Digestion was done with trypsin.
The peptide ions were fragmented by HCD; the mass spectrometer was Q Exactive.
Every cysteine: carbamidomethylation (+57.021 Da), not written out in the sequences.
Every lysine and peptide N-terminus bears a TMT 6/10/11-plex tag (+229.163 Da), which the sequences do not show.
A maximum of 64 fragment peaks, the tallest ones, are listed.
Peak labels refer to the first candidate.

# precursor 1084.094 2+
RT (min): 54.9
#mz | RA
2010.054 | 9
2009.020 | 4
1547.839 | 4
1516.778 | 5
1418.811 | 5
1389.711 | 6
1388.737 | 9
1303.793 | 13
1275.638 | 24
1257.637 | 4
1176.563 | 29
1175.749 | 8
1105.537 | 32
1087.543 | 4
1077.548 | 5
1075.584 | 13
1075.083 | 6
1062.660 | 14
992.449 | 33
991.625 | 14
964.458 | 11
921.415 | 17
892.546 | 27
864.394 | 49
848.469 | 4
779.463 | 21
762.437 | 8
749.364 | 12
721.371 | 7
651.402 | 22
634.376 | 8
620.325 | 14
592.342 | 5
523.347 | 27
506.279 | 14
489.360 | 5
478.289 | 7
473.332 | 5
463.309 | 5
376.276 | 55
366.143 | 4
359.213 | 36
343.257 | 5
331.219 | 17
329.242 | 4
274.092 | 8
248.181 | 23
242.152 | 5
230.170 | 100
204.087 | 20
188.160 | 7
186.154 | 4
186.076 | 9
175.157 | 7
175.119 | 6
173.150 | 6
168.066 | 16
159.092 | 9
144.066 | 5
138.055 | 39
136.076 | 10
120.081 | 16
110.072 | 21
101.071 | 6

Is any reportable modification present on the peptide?
No reportable modification.

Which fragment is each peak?
y1 (376.276) | y2 (523.347) | y3 (651.402) | y4 (779.463) | y5 (892.546) | y6 (991.625) | y7 (1062.660) | y8 (1175.749) | y10 (1303.793) | y11 (1418.811) | y12 (1547.839) | b1 (359.213) | b2 (506.279) | b3 (620.325) | b4 (749.364) | b5 (864.394) | b6 (921.415) | b7 (992.449) | b8 (1105.537) | b9 (1176.563) | b10 (1275.638) | b11 (1388.737) | b12 (1516.778) | y3-NH3 (634.376) | y4-NH3 (762.437) | b8-H2O (1087.543) | b10-H2O (1257.637) | a1 (331.219) | a2 (478.289) | a4 (721.371) | a7 (964.458) | a8 (1077.548) | precursor-H2O++ (1075.083) | precursor-NH3++ (1075.584) | LQ internal (242.152) | immonium Q (101.071) | immonium F (120.081) | intact tag (230.170)

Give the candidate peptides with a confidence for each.
EFNEDGALAVLQQFK - confident

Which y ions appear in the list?
y1, y2, y3, y4, y5, y6, y7, y8, y10, y11 and y12.